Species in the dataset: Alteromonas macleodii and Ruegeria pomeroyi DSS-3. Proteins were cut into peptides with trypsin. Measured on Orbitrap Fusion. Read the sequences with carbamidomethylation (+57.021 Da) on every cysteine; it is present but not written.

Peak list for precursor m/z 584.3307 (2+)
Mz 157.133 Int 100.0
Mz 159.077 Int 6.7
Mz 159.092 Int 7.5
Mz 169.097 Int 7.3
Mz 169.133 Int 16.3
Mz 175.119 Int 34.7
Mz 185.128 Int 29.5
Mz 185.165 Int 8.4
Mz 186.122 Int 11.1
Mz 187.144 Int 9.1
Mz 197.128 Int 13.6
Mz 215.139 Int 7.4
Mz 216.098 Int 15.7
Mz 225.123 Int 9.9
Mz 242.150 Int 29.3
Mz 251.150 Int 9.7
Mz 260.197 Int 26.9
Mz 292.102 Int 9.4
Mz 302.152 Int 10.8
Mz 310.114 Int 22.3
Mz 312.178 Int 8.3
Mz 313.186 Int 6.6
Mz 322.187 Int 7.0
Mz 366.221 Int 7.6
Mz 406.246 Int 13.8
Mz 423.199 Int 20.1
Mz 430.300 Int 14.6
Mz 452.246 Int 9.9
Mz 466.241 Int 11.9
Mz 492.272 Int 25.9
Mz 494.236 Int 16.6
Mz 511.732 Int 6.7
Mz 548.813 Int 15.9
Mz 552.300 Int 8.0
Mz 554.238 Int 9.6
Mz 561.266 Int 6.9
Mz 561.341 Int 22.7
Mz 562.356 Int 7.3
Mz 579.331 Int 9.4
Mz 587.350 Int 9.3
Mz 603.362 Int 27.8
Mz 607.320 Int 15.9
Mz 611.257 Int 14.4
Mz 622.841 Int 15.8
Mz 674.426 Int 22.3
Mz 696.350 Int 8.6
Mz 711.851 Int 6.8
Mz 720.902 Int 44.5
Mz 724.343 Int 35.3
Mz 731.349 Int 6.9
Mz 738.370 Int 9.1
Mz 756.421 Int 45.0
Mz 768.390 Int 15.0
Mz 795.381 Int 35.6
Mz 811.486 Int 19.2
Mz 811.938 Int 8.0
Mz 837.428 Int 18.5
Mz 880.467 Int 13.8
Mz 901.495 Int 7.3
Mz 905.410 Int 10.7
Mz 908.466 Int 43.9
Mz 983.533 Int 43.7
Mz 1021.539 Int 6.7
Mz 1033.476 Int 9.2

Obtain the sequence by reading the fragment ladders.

Charge 2+ and m/z 584.3307 put the neutral mass of the precursor at 1166.647 Da.

Stepping through the y ions from the C-terminus, beginning from water plus a proton (19.018):
y2 260.197: +241.179 = maybe K + L/I; order not shown
y4 430.300: +170.103 = maybe A + V, or G + L/I; order not shown
y5 561.341: +131.041 = M
y6 674.426: +113.085 = L/I
y7 811.486: +137.060 = H
y9 983.533: +172.047 = maybe D + G; order not shown
From the last y ion to the intact peptide (MH+): 184.12 = maybe A + L/I; order not shown

Take a proton (1.007) as the start and read the b series from the N-terminus:
b2 185.128: +184.121 = maybe A + L/I; order not shown
b3 242.150: +57.022 = G
b5 494.236: +252.086 = maybe D + H; order not shown
b6 607.320: +113.084 = L/I
b8 795.381: +188.061 = maybe G + M, or S + T; order not shown
b9 908.466: +113.085 = L/I
Last b ion to whole peptide (MH+, less water): 241.18 = maybe K + L/I; order not shown

Across the two ladders, b 242.150 to the complement of y 811.486: 115.03 = D
Across the two ladders, b 795.381 to the complement of y 430.300: 57.02 = G

Partial sequence: [gap 184.121]GDHLMGL[gap 241.179]. Any L could be I.

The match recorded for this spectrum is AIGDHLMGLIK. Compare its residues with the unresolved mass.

184.121 Da is AI, whose residues add up to 184.121.
241.179 Da is IK, whose residues add up to 241.179.
The whole peptide comes to 1166.648 Da, against 1166.647 measured.

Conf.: 0.99
Ion assignments:
y2: 260.197
y4: 430.300
y5: 561.341
y6: 674.426
y7: 811.486
y7^2: 406.246
y9: 983.533
y9^2: 492.272
y10^2: 548.813
b2: 185.128
b3: 242.150
b5: 494.236
b6: 607.320
b8: 795.381
b9: 908.466
a2: 157.133
a5: 466.241
a9: 880.467
internal HL: 251.150
internal LMG: 302.152
internal GDH: 310.114
internal IGDH: 423.199